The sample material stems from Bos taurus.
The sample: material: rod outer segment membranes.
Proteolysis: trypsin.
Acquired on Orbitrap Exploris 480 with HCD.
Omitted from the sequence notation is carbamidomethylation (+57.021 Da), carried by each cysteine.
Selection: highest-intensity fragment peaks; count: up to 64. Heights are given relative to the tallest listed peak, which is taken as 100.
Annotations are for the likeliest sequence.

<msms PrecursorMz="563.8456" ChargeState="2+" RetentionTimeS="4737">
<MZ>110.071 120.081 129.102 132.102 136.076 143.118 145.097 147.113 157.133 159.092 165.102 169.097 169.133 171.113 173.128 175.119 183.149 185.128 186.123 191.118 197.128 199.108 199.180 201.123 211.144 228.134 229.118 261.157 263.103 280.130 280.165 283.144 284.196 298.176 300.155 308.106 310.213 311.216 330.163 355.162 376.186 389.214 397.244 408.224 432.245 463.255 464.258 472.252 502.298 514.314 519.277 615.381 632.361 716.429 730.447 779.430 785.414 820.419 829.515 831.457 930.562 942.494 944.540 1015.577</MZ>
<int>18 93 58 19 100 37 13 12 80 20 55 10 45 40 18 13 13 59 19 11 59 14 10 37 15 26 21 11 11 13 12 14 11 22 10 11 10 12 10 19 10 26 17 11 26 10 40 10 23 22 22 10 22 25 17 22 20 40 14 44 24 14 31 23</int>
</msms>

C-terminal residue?
L/I (leucine or isoleucine).

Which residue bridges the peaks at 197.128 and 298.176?
Taking the difference yields 101.048, in agreement with threonine (T), residue mass 101.048.

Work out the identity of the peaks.
132.102 y1 +L; 730.447 y7; 829.515 y8 +V; 930.562 y9 +T; 514.314 y10++ +P; 197.128 b2 +VP; 298.176 b3 +T; 397.244 b4 +V; 280.165 b3-H2O; 169.133 a2

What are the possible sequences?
{"VPTVLQTAGKL": "very strong"}

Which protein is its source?
Retinol-binding protein 3 (RBP3, P12661), residues 935 to 945 (shared; other genes: 1).

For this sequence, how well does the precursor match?
m/z (calc) = 563.8452; error = +0.8 ppm.

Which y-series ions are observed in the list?
y1, y7, y8, y9 and y10.